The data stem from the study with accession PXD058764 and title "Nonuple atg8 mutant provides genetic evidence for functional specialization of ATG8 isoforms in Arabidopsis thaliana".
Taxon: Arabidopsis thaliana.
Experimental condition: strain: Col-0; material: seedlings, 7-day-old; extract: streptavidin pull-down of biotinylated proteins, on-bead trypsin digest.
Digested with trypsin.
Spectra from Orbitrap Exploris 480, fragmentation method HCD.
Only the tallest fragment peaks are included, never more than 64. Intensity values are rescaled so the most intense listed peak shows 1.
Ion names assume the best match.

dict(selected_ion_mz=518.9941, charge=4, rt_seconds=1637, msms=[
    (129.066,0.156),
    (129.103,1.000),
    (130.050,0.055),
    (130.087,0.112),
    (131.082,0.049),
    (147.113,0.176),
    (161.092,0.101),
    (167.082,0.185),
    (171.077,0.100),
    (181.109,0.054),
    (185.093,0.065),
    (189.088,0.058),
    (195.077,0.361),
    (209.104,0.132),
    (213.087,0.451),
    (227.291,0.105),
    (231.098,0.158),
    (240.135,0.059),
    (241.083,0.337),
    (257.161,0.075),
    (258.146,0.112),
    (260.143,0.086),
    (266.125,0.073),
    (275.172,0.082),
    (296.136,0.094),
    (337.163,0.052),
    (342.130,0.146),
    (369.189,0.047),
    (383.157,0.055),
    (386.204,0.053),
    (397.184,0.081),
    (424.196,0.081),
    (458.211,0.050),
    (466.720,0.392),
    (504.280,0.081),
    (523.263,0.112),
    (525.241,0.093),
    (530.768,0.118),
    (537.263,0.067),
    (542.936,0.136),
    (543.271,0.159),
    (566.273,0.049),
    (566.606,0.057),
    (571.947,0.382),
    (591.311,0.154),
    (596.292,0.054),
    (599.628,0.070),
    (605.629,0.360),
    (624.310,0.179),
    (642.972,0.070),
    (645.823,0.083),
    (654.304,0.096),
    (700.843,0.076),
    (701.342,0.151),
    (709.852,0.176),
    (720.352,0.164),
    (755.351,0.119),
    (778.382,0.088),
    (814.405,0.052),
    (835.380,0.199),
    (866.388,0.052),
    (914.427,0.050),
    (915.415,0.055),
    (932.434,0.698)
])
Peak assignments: 147.113 y1 | 275.172 y2 | 504.280 y4 | 591.311 y5 | 720.352 y6 | 835.380 y7 | 932.434 y8 | 466.720 y8++ | 530.768 y9++ | 596.292 y10++ | 645.823 y11++ | 709.852 y12++ | 778.382 y13++ | 542.936 y14+++ | 571.947 y15+++ | 605.629 y16+++ | 129.103 y1-H2O | 130.087 y1-NH3 | 257.161 y2-H2O | 258.146 y2-NH3 | 386.204 y3-NH3 | 914.427 y8-H2O | 915.415 y8-NH3 | 458.211 y8-NH3++ | 700.843 y12-H2O++ | 701.342 y12-NH3++ | 241.083 b2-H2O | 342.130 b3-H2O | 231.098 a2 | 161.092 int(TS-CO) | 171.077 int(TS-H2O) | 181.109 int(AH-CO) | 185.093 int(PD-CO) | 189.088 int(TS) | 209.104 int(AH) | 213.087 int(PD) | 260.143 int(MK) | 266.125 int(HQ) | 296.136 int(SAH) | 337.163 int(AHQ) | 397.184 int(TSAH) | 424.196 int(SAHQ) | 543.271 y14+++ 13C
Candidates, best first:
* EETSAHQVMKPDESTQQK (99%)
PTMs: none; Precursor error: -0.4 ppm; Bond coverage: 15 of 17; Observed mass: 2071.947 Da